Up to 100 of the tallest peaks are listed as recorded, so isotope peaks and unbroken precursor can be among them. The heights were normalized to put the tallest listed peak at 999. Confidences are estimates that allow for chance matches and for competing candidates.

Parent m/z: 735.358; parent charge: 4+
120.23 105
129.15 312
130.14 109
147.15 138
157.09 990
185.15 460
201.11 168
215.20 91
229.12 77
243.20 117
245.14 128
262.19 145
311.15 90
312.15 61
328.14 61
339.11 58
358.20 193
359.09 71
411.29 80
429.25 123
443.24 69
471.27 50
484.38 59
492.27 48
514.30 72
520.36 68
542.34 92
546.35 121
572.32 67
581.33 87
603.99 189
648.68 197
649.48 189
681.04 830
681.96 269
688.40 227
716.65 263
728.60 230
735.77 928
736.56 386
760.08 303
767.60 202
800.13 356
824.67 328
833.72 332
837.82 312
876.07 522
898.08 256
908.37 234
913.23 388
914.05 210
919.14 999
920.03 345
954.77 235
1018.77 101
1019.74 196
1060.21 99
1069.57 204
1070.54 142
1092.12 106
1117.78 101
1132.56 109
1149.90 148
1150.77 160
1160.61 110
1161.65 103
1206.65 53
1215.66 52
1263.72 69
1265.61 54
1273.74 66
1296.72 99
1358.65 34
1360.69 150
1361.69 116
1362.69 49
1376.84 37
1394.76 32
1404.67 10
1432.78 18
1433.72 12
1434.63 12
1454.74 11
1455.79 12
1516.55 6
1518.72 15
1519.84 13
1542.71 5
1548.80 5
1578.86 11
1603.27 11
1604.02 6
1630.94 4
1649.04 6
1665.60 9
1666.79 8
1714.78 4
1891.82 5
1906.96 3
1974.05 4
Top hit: ALEDLVDFKELFSAPGHTEESM(+15.99)TIDK
Conf.: 99%
Other contenders: nothing close
Modifications: oxidation on M22
Elemental formula: C129H200N30O46S
Explained intensity: 55%
Source protein: Proliferation marker protein Ki-67 (MKI67, P46013)
Location: 2555-2580
Residues whose order the peaks leave open: A1-L2, V6-D7, T18-I24
Identified fragments: 120.23 imm. F | 129.15 y1-H2O | 147.15 y1 | 157.09 a2 | 185.15 b2 | 215.20 b4^2+ | 245.14 y2-NH3 | 262.19 y2 | 358.20 y3-NH3 | 411.29 b4-H2O | 429.25 b4 | 514.30 a5 | 542.34 b5 | 603.99 y10^2+ | 681.04 y12^2+ | 716.65 y13^2+ | 728.60 y19^3+ | 760.08 y14^2+ | 800.13 y21^3+ | 833.72 y15^2+ | 876.07 y23^3+ | 919.14 y24^3+ | 954.77 y17^2+ | 1018.77 y18^2+ | 1069.57 y9 | 1070.54 y9 13C | 1092.12 y19^2+ | 1132.56 a10 | 1149.90 y20^2+ or b21-H2O^2+ | 1160.61 b10 | 1206.65 y10 | 1263.72 y11 | 1273.74 b11 | 1360.69 y12 | 1361.69 y12 13C | 1518.72 y14 | 1519.84 y14 13C | 1578.86 b14

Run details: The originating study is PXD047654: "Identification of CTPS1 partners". The analysed material came from Homo sapiens. Experimental condition: strain: HEK293T; material: cells; extract: GFP-Trap immunoprecipitate, on-bead tryptic digest. Protease: trypsin. The mass spectrometer used was Orbitrap Fusion, with HCD as the fragmentation method. Fragment masses are of low resolution, good to about 0.5 m/z.